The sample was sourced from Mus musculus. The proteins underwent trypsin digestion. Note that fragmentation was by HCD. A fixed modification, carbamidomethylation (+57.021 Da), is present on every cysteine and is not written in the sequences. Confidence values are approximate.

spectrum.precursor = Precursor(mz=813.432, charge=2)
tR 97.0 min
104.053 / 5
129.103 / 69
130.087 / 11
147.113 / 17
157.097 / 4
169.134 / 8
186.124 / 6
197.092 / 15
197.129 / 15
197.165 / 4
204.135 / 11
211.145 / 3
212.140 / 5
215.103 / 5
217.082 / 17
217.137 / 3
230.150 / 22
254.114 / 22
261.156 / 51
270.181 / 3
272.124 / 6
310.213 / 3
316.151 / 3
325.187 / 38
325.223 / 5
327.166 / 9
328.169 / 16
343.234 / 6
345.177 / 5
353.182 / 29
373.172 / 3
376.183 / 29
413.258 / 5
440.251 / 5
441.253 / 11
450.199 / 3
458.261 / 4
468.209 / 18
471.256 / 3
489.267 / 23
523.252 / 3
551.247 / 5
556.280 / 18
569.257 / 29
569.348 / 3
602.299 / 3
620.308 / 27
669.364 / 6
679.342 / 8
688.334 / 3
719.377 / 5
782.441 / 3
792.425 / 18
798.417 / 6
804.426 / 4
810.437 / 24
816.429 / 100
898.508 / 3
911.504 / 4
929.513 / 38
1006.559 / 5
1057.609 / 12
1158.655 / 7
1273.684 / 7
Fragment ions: imm(M) 104.053; y1-H2O 129.103; y1-NH3 130.087; y1 147.113; GV internal 157.097; PV-CO internal 169.134; y2-H2O 186.124; b2 197.092; PV internal 197.129; y2 204.135; LP internal 211.145; TK-H2O internal 212.140; VD internal 215.103; DT internal 217.082; TK internal 230.150; b3 254.114; y3 261.156; GVD internal 272.124; LPV internal 310.213; VDT internal 316.151; a4 325.187; TKL-H2O internal 325.223; DTK-H2O internal 327.166; PVM internal 328.169; TKL internal 343.234; DTK internal 345.177; b4 353.182; GVDT internal 373.172; y4 376.183; LPVM internal 441.253; b5-H2O 450.199; DTKL internal 458.261; b5 468.209; y5-H2O 471.256; y5 489.267; b6-H2O 551.247; PVMLD internal 556.280; b6 569.257; y6-H2O 602.299; y6 620.308; b7-H2O 679.342; y7 719.377; a8 782.441; b8-H2O 792.425; y8-H2O 798.417; prec-H2O²⁺ 804.426; b8 810.437; y8 816.429; y9-H2O 911.504; y9 929.513; b10 1006.559; y10 1057.609; y11 1158.655; y12 1273.684
Possible sequences:
1. VN[Ammonia-loss]GVDTKLPVMLDGGK [75%]
Measured neutral mass: 1624.849 Da